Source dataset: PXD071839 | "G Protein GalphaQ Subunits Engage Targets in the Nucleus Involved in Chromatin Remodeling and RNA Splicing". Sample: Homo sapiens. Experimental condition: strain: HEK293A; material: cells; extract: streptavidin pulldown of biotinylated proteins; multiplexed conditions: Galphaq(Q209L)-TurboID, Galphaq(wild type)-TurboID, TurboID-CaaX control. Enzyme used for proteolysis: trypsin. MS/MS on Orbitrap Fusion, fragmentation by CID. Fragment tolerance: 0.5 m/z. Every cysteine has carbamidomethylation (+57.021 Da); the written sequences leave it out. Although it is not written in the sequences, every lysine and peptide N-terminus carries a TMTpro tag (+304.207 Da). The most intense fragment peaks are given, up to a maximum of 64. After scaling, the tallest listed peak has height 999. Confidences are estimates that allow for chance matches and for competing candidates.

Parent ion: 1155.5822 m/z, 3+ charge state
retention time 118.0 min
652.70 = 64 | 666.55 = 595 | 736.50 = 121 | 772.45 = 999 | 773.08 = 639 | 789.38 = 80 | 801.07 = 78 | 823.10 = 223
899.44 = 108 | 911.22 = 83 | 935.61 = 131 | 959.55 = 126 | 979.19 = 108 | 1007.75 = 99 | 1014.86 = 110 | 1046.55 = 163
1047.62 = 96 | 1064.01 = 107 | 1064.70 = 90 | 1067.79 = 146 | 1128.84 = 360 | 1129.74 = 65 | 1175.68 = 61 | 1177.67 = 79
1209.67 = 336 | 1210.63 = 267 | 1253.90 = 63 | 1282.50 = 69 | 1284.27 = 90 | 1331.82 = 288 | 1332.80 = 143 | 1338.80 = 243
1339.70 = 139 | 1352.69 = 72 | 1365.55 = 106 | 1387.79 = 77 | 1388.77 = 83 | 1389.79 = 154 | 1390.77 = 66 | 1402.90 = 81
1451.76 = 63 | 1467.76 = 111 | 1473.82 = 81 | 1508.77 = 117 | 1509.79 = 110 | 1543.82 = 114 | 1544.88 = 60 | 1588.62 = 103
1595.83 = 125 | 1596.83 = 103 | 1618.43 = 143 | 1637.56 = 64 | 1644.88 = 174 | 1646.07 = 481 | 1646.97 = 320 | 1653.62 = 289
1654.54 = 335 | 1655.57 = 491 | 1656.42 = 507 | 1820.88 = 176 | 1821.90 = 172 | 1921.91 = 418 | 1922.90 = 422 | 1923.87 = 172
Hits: {"SQSEYKPDTPQSGLEYSGIQELEDR": "firm"}
Mods: only the fixed ones
Calculated monoisotopic mass: 3463.7240 Da
Precursor mass error: +0.2 ppm
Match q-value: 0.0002
Protein match: Serine/threonine-protein kinase N2 (PKN2, Q16513)
Location: 620-644
Species: Homo sapiens
Observed mass: 3463.725 Da
Stretches of unproven order: S1-E4, P7-D8, P10-Q11, E21-E23
Matched peaks: 666.55 -> b6++, 736.50 -> b4+, 772.45 -> b8++, 789.38 -> y6+, 823.10 -> b9++, 899.44 -> b5+, 911.22 -> y16++, 935.61 -> b11++, 959.55 -> y8+, 979.19 -> b12++, 1007.75 -> b13++, 1046.55 -> y9+, 1047.62 -> y9+ isotope, 1064.01 -> b14++, 1067.79 -> y19++, 1128.84 -> b15++, 1209.67 -> y10+, 1210.63 -> y10+ isotope, 1253.90 -> b17++, 1282.50 -> b18++, 1331.82 -> b6+, 1332.80 -> b6+ isotope, 1338.80 -> b19++, 1365.55 -> y21++, 1402.90 -> b20++, 1451.76 -> y12+, 1508.77 -> y13+, 1509.79 -> y13+ isotope, 1543.82 -> b8+, 1544.88 -> b8+ isotope, 1588.62 -> b23++, 1595.83 -> y14+, 1596.83 -> y14+ isotope, 1644.88 -> b9+, 1646.07 -> b24++, 1820.88 -> y16+, 1821.90 -> y16+ isotope, 1921.91 -> y17+, 1922.90 -> y17+ isotope